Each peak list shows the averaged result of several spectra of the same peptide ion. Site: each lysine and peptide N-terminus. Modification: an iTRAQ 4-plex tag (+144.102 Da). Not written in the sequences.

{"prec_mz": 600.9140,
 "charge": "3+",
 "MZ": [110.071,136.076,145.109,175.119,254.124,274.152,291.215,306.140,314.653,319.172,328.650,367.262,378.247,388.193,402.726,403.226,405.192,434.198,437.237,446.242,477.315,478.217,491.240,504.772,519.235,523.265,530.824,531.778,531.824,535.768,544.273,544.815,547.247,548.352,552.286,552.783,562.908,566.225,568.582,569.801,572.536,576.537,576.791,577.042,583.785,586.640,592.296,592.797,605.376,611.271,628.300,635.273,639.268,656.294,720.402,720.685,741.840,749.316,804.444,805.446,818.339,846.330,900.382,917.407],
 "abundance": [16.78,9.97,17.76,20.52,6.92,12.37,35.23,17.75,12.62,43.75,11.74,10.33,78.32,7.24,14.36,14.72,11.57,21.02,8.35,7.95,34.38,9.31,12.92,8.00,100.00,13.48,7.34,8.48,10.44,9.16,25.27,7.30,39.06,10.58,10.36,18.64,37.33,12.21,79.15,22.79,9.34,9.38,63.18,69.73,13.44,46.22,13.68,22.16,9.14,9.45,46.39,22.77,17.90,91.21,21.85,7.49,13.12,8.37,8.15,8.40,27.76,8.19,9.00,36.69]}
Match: EMNHMVS[+79.9663]NSNNGSR, 80%; else EMNHMVSNS[+79.9663]NNGSR, 15%
These differ only in where the modification sits.
Peak labels for the first candidate:
110.071: imm(H)
145.109: intact tag
175.119: y1
274.152: b1
319.172: y3
328.650: b4^2
405.192: b2
478.217: b7-H3PO4^2
491.240: a3
519.235: b3
628.300: a4
639.268: b4-NH3
656.294: b4

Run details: The sample comes from Plasmodium falciparum. For these spectra the fragmentation method was HCD.